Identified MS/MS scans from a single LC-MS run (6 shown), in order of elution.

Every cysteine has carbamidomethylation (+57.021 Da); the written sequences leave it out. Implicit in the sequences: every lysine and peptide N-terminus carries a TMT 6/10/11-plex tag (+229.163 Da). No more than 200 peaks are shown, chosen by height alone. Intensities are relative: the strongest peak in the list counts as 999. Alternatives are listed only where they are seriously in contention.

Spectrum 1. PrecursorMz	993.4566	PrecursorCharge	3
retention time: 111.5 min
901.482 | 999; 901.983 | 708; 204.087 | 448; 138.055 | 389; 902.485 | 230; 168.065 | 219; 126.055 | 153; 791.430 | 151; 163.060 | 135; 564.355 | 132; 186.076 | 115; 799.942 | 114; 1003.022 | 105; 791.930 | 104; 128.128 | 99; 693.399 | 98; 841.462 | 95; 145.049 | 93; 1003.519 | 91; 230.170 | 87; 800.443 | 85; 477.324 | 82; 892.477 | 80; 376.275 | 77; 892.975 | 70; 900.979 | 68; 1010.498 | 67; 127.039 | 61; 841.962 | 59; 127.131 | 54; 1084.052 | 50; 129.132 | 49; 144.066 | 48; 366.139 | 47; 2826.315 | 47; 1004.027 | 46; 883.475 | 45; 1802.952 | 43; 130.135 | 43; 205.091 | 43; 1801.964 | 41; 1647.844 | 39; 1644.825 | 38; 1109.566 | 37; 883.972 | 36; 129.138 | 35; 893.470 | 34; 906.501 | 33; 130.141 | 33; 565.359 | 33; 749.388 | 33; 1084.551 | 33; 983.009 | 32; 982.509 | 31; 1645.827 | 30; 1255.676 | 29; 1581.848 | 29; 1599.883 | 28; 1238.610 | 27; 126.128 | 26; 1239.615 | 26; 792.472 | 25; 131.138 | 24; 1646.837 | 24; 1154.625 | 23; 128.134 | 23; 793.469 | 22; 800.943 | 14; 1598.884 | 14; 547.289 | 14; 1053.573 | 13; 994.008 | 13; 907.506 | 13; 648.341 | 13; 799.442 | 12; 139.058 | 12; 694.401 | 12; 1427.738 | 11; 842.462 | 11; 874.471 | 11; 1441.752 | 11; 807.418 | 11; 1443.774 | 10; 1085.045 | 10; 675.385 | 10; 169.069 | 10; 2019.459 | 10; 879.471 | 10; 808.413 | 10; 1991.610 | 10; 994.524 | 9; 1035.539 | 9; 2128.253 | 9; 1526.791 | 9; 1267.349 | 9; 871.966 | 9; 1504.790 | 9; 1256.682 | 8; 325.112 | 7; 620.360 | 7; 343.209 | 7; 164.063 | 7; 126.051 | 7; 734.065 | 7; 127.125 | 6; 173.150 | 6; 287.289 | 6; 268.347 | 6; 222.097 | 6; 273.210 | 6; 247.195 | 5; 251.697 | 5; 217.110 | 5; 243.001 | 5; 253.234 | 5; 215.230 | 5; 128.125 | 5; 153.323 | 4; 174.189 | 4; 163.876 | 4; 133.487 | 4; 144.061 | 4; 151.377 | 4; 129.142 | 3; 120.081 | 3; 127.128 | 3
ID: N[Glycan:HexNAc2Hex6]TTFNVESTK isolated at M+1
Confidence in the match: 90%
Formula: C116[13C]8H203N17[15N]2O63
Protein: Integrin alpha-1 (ITGA1, P56199)
Residues the ladder does not order: F4-N5
Annotation: 901.482 (Y1++), 901.983 (Y1++ M+1), 204.087 (ox HexNAc), 138.055 (ox HexNAc fragment), 902.485 (Y1++ M+2), 168.065 (ox HexNAc-2H2O), 564.355 (y3), 186.076 (ox HexNAc-H2O), 799.942 (Y0++), 1003.022 (Y2++), 128.128 (reporter), 693.399 (y4), 1003.519 (Y2++ M+1), 230.170 (whole tag), 800.443 (Y0++ M+1), 477.324 (y2), 376.275 (y1), 127.131 (reporter), 1084.052 (Y3++), 129.132 (reporter), 144.066 (ox HexNAc fragment), 366.139 (ox HexHexNAc), 1004.027 (Y2++ M+2), 130.135 (reporter), 205.091 (ox HexNAc M+1), 1801.964 (Y1), 129.138 (reporter), 130.141 (reporter), 565.359 (y3 M+1), 1084.551 (Y3++ M+1), 1255.676 (y9), 1599.883 (Y0 M+1), 126.128 (reporter), 792.472 (y5), 131.138 (reporter), 1154.625 (y8), 128.134 (reporter), 793.469 (y5 M+1), 800.943 (Y0++ M+2), 1598.884 (Y0), 1053.573 (y7), 139.058 (ox HexNAc fragment M+1), 694.401 (y4 M+1), 807.418 (b5), 1085.045 (Y3++ M+2), 675.385 (y4-H2O), 169.069 (ox HexNAc-2H2O M+1), 1256.682 (y9 M+1), 127.125 (reporter), 128.125 (reporter), 129.142 (reporter), 127.128 (reporter)

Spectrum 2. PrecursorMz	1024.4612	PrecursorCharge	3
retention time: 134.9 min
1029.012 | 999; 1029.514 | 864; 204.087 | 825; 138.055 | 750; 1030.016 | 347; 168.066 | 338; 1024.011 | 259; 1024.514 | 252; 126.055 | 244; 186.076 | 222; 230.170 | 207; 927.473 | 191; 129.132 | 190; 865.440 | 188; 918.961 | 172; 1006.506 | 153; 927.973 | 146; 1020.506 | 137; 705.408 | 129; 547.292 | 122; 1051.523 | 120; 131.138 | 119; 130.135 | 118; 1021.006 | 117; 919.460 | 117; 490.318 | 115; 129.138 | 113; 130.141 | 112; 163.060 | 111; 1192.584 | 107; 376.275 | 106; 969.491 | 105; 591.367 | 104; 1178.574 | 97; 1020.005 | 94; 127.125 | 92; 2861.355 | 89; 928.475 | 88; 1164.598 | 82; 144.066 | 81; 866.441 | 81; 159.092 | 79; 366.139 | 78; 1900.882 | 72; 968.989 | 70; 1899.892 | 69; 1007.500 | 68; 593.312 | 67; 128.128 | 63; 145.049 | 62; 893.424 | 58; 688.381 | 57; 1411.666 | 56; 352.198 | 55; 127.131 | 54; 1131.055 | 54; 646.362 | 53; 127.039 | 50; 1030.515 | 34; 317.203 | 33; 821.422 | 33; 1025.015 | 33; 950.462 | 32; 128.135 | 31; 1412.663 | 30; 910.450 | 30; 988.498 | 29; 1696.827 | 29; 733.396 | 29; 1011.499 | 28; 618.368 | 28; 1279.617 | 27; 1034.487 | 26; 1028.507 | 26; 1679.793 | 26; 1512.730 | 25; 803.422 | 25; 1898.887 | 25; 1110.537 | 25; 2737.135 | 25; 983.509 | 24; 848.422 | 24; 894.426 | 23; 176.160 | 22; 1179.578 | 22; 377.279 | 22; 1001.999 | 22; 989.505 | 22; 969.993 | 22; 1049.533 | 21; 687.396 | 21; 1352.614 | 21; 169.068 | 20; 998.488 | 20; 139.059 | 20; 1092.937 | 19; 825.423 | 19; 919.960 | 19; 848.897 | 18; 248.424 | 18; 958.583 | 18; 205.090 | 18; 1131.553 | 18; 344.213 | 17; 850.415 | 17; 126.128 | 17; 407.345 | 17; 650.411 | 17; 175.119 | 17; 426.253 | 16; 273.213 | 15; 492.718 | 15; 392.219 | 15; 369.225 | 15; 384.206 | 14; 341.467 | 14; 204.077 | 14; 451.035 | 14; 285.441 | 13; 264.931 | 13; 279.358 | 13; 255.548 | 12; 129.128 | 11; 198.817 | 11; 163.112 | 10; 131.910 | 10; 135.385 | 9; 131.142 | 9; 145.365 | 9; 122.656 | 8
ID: N[Glycan:HexNAc2Hex5]VSCLWCNTNK isolated at M+1
Confidence in the match: 90%
Formula: C119[13C]8H206N22[15N]2O58S2
Protein: Pituitary tumor-transforming gene 1 protein-interacting protein (PTTG1IP, P53801)
Residues the ladder does not order: S3-C4
Annotation: 1029.012 (Y1++), 1029.514 (Y1++ M+1), 204.087 (ox HexNAc), 138.055 (ox HexNAc fragment), 1030.016 (Y1++ M+2), 168.066 (ox HexNAc-2H2O), 186.076 (ox HexNAc-H2O), 230.170 (whole tag), 927.473 (Y0++), 129.132 (reporter), 865.440 (y5), 927.973 (Y0++ M+1), 705.408 (y4), 1051.523 (y6), 131.138 (reporter), 130.135 (reporter), 490.318 (y2), 129.138 (reporter), 130.141 (reporter), 376.275 (y1), 591.367 (y3), 127.125 (reporter), 928.475 (Y0++ M+2), 1164.598 (y7), 144.066 (ox HexNAc fragment), 866.441 (y5 M+1), 159.092 (imm W), 366.139 (ox HexHexNAc), 128.128 (reporter), 688.381 (y4-NH3), 1411.666 (y9), 127.131 (reporter), 1030.515 (Y1++ M+3), 128.135 (reporter), 1412.663 (y9 M+1), 1034.487 (y6-NH3), 803.422 (b5), 848.422 (y5-NH3), 377.279 (y1 M+1), 687.396 (y4-H2O), 169.068 (ox HexNAc-2H2O M+1), 139.059 (ox HexNAc fragment M+1), 205.090 (ox HexNAc M+1), 344.213 (b1), 126.128 (reporter), 426.253 (b2-NH3), 129.128 (reporter), 131.142 (reporter)

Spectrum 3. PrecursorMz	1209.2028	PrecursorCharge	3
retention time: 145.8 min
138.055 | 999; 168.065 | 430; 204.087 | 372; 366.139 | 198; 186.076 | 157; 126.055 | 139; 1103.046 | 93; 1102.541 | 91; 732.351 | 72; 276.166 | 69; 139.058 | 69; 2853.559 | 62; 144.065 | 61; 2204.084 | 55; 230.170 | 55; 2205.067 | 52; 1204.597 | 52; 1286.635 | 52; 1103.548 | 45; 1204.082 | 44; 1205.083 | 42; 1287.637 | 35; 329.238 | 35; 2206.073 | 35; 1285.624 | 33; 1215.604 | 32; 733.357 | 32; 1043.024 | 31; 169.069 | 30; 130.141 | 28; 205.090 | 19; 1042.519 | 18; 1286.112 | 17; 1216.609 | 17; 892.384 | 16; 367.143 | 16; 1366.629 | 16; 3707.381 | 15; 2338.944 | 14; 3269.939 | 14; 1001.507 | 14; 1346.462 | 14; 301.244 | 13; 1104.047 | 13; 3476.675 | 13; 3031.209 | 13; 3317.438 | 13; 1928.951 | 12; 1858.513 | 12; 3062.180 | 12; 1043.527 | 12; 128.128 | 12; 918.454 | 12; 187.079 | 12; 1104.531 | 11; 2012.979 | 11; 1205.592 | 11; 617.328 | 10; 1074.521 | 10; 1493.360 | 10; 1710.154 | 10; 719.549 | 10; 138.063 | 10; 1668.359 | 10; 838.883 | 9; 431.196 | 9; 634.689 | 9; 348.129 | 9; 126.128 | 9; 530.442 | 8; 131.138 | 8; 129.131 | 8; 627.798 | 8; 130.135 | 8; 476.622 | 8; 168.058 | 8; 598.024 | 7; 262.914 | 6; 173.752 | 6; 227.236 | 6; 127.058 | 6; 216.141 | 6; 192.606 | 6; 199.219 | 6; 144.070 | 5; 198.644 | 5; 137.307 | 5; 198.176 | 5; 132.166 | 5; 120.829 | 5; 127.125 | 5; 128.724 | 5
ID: VCQDCPLLAPLN[Glycan:HexNAc4Hex5]DTR isolated at M+2
Confidence in the match: 90%
Formula: C143[13C]4H244N27[15N]O72S2
Protein: Alpha-2-HS-glycoprotein (AHSG, P02765)
Residues the ladder does not order: C2-Q3, P6-L8, P10-D13, T14-R15
Annotation: 138.055 (ox HexNAc fragment), 168.065 (ox HexNAc-2H2O), 204.087 (ox HexNAc), 366.139 (ox HexHexNAc), 186.076 (ox HexNAc-H2O), 732.351 (b4), 276.166 (y2), 139.058 (ox HexNAc fragment M+1), 144.065 (ox HexNAc fragment), 2204.084 (Y1), 230.170 (whole tag), 1286.635 (b9), 1204.082 (Y2++), 1287.637 (b9 M+1), 329.238 (b1), 1215.604 (b8), 733.357 (b4 M+1), 169.069 (ox HexNAc-2H2O M+1), 130.141 (reporter), 205.090 (ox HexNAc M+1), 1216.609 (b8 M+1), 892.384 (b5), 367.143 (ox HexHexNAc M+1), 301.244 (a1), 128.128 (reporter), 187.079 (ox HexNAc-H2O M+1), 617.328 (b3), 126.128 (reporter), 131.138 (reporter), 129.131 (reporter), 130.135 (reporter), 127.125 (reporter)

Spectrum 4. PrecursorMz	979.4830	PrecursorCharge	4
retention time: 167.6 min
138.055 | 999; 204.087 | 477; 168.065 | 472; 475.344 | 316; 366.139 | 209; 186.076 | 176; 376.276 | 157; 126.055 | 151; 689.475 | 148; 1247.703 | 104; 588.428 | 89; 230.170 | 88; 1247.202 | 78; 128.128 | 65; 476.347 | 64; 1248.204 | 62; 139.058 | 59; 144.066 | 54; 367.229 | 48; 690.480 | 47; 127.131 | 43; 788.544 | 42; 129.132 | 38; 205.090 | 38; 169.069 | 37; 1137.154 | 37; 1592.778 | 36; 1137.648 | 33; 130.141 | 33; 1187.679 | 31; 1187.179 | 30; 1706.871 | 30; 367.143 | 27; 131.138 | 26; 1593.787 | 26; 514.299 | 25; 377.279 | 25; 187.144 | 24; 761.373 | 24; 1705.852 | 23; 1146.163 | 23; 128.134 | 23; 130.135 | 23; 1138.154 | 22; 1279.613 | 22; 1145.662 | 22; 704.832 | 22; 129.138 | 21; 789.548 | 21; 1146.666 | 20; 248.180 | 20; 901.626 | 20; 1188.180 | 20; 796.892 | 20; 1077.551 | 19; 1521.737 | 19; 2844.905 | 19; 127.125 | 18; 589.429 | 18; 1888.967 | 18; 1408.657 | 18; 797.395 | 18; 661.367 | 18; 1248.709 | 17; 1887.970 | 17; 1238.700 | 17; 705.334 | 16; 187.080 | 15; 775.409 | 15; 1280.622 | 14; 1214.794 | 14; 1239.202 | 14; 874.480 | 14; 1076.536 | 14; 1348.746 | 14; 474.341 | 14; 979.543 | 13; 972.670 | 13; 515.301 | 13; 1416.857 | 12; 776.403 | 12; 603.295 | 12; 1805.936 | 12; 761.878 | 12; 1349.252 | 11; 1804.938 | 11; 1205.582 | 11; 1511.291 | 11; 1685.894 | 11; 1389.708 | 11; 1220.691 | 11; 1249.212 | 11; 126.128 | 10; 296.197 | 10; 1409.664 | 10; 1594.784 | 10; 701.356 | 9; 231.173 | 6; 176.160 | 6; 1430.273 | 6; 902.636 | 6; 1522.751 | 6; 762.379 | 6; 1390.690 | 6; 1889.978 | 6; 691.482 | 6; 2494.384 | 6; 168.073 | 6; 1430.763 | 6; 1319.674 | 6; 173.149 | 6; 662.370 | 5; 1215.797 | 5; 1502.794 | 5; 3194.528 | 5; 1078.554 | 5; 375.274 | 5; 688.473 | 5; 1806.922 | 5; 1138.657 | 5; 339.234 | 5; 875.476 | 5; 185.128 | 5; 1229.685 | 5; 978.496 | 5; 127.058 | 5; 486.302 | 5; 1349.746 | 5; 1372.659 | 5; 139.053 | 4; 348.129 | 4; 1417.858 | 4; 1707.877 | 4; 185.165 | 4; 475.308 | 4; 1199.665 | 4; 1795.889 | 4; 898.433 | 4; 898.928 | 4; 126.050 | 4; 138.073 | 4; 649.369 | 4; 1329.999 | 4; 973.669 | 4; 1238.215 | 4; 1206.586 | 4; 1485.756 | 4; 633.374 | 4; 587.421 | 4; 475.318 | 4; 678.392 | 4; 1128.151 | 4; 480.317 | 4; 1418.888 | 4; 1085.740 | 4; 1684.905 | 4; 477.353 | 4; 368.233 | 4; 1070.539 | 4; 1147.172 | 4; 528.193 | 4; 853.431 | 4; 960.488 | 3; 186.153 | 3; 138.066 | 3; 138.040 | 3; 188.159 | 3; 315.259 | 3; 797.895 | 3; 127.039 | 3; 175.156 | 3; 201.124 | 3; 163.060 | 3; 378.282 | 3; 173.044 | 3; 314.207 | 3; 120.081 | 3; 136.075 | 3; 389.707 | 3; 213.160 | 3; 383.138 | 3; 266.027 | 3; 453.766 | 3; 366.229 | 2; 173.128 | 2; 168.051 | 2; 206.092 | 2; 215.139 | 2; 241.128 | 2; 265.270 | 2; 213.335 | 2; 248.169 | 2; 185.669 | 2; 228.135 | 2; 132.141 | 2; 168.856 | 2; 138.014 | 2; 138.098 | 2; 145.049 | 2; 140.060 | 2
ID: HFFN[Glycan:HexNAc4Hex5]VSDELALVTIVK isolated at M+2
Confidence in the match: 90%
Formula: C164[13C]8H276N26[15N]2O73
Protein: Integrin alpha-1 (ITGA1, P56199)
Residues the ladder does not order: S6-D7
Annotation: 138.055 (ox HexNAc fragment), 204.087 (ox HexNAc), 168.065 (ox HexNAc-2H2O), 475.344 (y2), 366.139 (ox HexHexNAc), 186.076 (ox HexNAc-H2O), 376.276 (y1), 689.475 (y4), 1247.703 (Y1++ M+1), 588.428 (y3), 230.170 (whole tag), 1247.202 (Y1++), 128.128 (reporter), 476.347 (y2 M+1), 1248.204 (Y1++ M+2), 144.066 (ox HexNAc fragment), 367.229 (b1), 690.480 (y4 M+1), 127.131 (reporter), 788.544 (y5), 129.132 (reporter), 205.090 (ox HexNAc M+1), 169.069 (ox HexNAc-2H2O M+1), 130.141 (reporter), 367.143 (ox HexHexNAc M+1), 131.138 (reporter), 514.299 (b2), 377.279 (y1 M+1), 187.144 (int TI-CO), 1146.163 (Y0++ M+1), 128.134 (reporter), 130.135 (reporter), 1145.662 (Y0++), 129.138 (reporter), 789.548 (y5 M+1), 1146.666 (Y0++ M+2), 901.626 (y6), 127.125 (reporter), 589.429 (y3 M+1), 661.367 (b3), 1248.709 (Y1++ M+3), 187.080 (ox HexNAc-H2O M+1), 775.409 (b4), 1214.794 (y9), 874.480 (b5), 1076.536 (b7), 1348.746 (Y2++), 972.670 (y7), 515.301 (b2 M+1), 1416.857 (y11), 603.295 (b8++), 1349.252 (Y2++ M+1), 1205.582 (b8), 1389.708 (b10), 126.128 (reporter), 296.197 (int LVT-H2O), 231.173 (whole tag M+1), 902.636 (y6 M+1), 691.482 (y4 M+2), 662.370 (b3 M+1), 1215.797 (y9 M+1), 875.476 (b5 M+1), 185.128 (int LA), 1349.746 (Y2++ M+2), 1417.858 (y11 M+1), 185.165 (int LV-CO), 973.669 (y7 M+1), 1206.586 (b8 M+1), 477.353 (y2 M+2), 368.233 (b1 M+1), 1147.172 (Y0++ M+3), 201.124 (int VT), 378.282 (y1 M+2), 314.207 (int LVT), 213.160 (int LV), 173.128 (int VT-CO), 206.092 (ox HexNAc M+2), 215.139 (int TI), 132.141 (reporter M+1)

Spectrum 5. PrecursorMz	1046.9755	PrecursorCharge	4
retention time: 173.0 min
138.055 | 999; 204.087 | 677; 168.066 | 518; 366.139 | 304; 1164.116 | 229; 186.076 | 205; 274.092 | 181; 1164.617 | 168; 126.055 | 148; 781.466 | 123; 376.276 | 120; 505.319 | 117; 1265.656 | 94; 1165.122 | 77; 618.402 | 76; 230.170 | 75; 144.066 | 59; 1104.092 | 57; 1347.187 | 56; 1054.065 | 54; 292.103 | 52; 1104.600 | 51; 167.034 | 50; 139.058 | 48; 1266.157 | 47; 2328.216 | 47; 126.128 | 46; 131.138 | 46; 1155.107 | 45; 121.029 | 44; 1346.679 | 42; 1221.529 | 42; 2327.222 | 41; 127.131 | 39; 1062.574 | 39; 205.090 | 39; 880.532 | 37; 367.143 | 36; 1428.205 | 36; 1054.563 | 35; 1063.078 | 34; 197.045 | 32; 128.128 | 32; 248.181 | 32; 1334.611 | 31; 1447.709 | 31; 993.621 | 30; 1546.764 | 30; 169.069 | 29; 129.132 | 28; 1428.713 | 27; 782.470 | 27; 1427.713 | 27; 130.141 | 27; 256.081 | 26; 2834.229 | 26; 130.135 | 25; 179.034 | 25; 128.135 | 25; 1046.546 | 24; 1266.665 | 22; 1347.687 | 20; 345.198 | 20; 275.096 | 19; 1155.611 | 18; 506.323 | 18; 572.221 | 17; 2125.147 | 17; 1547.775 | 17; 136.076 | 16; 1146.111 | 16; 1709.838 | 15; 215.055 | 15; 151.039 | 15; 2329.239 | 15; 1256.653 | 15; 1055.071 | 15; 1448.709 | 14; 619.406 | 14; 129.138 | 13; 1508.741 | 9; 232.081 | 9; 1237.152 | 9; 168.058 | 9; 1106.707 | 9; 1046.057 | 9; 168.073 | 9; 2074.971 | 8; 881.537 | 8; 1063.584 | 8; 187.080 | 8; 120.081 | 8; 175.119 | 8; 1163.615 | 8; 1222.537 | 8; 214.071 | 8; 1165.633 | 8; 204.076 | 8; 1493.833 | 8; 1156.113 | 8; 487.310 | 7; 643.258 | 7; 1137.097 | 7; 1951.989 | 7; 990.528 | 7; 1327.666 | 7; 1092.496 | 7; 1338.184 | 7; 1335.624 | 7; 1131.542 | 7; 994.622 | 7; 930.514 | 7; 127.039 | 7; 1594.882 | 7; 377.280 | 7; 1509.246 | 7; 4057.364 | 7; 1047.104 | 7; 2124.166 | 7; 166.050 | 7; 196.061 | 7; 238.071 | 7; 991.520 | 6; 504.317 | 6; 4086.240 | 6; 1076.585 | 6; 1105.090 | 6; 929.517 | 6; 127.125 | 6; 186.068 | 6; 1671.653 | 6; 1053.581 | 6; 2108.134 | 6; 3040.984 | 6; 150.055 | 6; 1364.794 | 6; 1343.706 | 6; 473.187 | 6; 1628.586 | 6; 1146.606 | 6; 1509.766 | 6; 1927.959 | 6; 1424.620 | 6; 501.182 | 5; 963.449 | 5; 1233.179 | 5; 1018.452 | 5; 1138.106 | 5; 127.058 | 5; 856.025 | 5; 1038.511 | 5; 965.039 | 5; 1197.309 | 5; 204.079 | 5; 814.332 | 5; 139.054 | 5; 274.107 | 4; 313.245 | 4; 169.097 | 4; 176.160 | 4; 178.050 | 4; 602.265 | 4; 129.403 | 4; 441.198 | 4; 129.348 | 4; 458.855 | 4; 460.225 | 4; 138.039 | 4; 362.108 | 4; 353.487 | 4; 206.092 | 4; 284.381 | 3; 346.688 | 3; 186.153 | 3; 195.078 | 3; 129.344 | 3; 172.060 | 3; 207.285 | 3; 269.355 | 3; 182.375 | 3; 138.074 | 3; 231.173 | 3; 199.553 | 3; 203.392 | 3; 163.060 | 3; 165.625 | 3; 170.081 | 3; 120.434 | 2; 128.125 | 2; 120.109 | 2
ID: DNATEEEILVYLEK with an N-glycan of about 2061 Da, composition not settled
Confidence in the match: 90%
Annotation: 138.055 (ox HexNAc fragment), 204.087 (ox HexNAc), 168.066 (ox HexNAc-2H2O), 366.139 (ox HexHexNAc), 1164.116 (Y1++), 186.076 (ox HexNAc-H2O), 1164.617 (Y1++ M+1), 781.466 (y4), 376.276 (y1), 505.319 (y2), 1265.656 (Y2++), 1165.122 (Y1++ M+2), 618.402 (y3), 230.170 (whole tag), 144.066 (ox HexNAc fragment), 1347.187 (Y3++ M+1), 139.058 (ox HexNAc fragment M+1), 1266.157 (Y2++ M+1), 2328.216 (Y1 M+1), 126.128 (reporter), 131.138 (reporter), 1346.679 (Y3++), 2327.222 (Y1), 127.131 (reporter), 1062.574 (Y0++), 205.090 (ox HexNAc M+1), 880.532 (y5), 367.143 (ox HexHexNAc M+1), 1428.205 (Y4++ M+1), 1063.078 (Y0++ M+1), 128.128 (reporter), 993.621 (y6), 169.069 (ox HexNAc-2H2O M+1), 129.132 (reporter), 1428.713 (Y4++ M+2), 782.470 (y4 M+1), 1427.713 (Y4++), 130.141 (reporter), 130.135 (reporter), 128.135 (reporter), 1266.665 (Y2++ M+2), 1347.687 (Y3++ M+2), 345.198 (b1), 506.323 (y2 M+1), 136.076 (imm Y), 619.406 (y3 M+1), 129.138 (reporter), 881.537 (y5 M+1), 1063.584 (Y0++ M+2), 187.080 (ox HexNAc-H2O M+1), 1165.633 (Y1++ M+3), 487.310 (y2-H2O), 994.622 (y6 M+1), 377.280 (y1 M+1), 127.125 (reporter), 206.092 (ox HexNAc M+2), 231.173 (whole tag M+1), 128.125 (reporter)

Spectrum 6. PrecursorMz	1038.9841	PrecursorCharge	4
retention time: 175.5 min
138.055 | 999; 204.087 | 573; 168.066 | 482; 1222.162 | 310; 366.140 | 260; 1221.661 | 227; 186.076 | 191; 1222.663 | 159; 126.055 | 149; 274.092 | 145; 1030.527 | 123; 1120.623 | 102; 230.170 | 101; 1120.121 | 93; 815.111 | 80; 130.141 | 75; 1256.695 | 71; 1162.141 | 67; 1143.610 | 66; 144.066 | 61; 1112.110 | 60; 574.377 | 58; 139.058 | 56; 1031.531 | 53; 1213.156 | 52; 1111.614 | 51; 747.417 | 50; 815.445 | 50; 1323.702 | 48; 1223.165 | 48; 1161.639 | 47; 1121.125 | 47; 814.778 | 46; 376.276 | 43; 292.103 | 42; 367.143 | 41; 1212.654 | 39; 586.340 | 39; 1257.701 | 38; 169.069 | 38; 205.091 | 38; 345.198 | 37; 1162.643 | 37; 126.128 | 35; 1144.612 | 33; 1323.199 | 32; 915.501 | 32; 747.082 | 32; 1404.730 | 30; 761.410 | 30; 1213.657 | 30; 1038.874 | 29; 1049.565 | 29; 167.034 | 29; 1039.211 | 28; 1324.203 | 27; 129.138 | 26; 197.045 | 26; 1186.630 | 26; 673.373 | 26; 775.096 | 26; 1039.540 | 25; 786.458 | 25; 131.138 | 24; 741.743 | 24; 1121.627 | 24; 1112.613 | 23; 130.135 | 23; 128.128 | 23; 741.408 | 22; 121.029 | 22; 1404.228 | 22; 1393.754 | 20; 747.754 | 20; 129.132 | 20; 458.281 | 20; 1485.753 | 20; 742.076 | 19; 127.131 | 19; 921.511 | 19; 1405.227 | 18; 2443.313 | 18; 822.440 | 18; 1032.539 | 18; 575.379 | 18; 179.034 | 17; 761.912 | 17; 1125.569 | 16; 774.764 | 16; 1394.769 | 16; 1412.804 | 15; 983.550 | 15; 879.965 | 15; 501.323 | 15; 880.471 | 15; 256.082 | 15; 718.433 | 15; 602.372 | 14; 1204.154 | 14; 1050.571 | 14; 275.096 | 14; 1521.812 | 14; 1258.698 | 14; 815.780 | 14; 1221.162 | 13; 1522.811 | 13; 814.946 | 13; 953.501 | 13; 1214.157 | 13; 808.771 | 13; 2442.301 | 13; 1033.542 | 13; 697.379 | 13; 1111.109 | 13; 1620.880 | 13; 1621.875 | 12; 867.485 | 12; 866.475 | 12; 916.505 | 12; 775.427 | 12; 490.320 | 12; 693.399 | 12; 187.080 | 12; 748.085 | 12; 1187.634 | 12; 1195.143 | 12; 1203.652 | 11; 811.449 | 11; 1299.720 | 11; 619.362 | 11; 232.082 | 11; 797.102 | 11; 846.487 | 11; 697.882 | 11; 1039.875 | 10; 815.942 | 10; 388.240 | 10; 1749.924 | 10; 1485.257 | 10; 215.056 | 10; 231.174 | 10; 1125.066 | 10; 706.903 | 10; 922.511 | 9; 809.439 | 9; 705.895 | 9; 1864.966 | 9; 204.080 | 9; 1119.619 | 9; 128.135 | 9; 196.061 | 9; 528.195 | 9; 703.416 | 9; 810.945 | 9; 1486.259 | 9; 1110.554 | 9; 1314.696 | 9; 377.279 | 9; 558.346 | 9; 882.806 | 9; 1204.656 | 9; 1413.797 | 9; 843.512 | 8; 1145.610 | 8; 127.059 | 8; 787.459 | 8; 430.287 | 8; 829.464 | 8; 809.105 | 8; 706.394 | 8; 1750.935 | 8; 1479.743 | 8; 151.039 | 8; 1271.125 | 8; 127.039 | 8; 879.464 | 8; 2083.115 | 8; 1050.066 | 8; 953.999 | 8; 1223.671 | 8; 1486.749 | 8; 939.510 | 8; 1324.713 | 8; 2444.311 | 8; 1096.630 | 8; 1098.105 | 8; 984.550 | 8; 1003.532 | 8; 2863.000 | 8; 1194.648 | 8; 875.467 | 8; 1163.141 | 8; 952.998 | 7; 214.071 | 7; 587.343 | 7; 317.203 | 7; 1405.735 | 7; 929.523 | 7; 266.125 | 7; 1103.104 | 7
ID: DLQSLEDILHQVEN[Glycan:HexNAc4Hex5NeuAc1]K
Confidence in the match: 90%
Formula: C165[13C]8H284N28[15N]2O85
Precursor mass error: +1.0 ppm
Protein: Fibrinogen gamma chain (FGG, P02679)
Residues the ladder does not order: none
Annotation: 138.055 (ox HexNAc fragment), 204.087 (ox HexNAc), 168.066 (ox HexNAc-2H2O), 1222.162 (Y1++ M+1), 366.140 (ox HexHexNAc), 1221.661 (Y1++), 186.076 (ox HexNAc-H2O), 1222.663 (Y1++ M+2), 274.092 (ox NeuAc-H2O), 1030.527 (b7), 1120.623 (Y0++ M+1), 230.170 (whole tag), 1120.121 (Y0++), 815.111 (Y1+++ M+1), 130.141 (reporter), 1256.695 (b9), 1143.610 (b8), 144.066 (ox HexNAc fragment), 139.058 (ox HexNAc fragment M+1), 1031.531 (b7 M+1), 747.417 (Y0+++ M+1), 815.445 (Y1+++ M+2), 1323.702 (Y2++ M+1), 1223.165 (Y1++ M+3), 1121.125 (Y0++ M+2), 814.778 (Y1+++), 376.276 (y1), 292.103 (ox NeuAc), 367.143 (ox HexHexNAc M+1), 586.340 (b3), 1257.701 (b9 M+1), 169.069 (ox HexNAc-2H2O M+1), 205.091 (ox HexNAc M+1), 345.198 (b1), 126.128 (reporter), 1144.612 (b8 M+1), 1323.199 (Y2++), 915.501 (b6), 747.082 (Y0+++), 1404.730 (Y3++ M+1), 761.410 (b11++), 1324.203 (Y2++ M+2), 129.138 (reporter), 673.373 (b4), 786.458 (b5), 131.138 (reporter), 1121.627 (Y0++ M+3), 130.135 (reporter), 128.128 (reporter), 1404.228 (Y3++), 1393.754 (b10), 747.754 (Y0+++ M+2), 129.132 (reporter), 458.281 (b2), 1485.753 (Y4++ M+1), 127.131 (reporter), 1405.227 (Y3++ M+2), 2443.313 (Y1 M+1), 1032.539 (b7 M+2), 761.912 (b11++ M+1), 1394.769 (b10 M+1), 983.550 (y6), 718.433 (y4), 275.096 (ox NeuAc-H2O M+1), 1521.812 (b11), 1258.698 (b9 M+2), 815.780 (Y1+++ M+3), 1522.811 (b11 M+1), 2442.301 (Y1), 1033.542 (b7 M+3), 697.379 (b10++), 1620.880 (b12), 1621.875 (b12 M+1), 916.505 (b6 M+1), 490.320 (y2), 187.080 (ox HexNAc-H2O M+1), 748.085 (Y0+++ M+3), 619.362 (y3), 846.487 (y5), 697.882 (b10++ M+1), 1749.924 (b13), 1485.257 (Y4++), 231.174 (whole tag M+1), 128.135 (reporter), 1486.259 (Y4++ M+2), 377.279 (y1 M+1), 1145.610 (b8 M+2), 787.459 (b5 M+1), 1750.935 (b13 M+1), 1486.749 (Y4++ M+3), 1324.713 (Y2++ M+3), 2444.311 (Y1 M+2), 984.550 (y6 M+1), 587.343 (b3 M+1), 1405.735 (Y3++ M+3), 266.125 (int HQ)

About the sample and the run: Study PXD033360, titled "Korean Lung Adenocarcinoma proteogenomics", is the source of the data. organism=Homo sapiens. Conditions of this sample: material: lung tissue; clinical group: never-smoker lung adenocarcinoma without EGFR or ALK alteration; extract: tryptic peptides, high-pH reversed-phase fraction, global proteome; fraction: 11. The proteins underwent trypsin digestion. Instrument used: Q Exactive. Fragmentation used: HCD.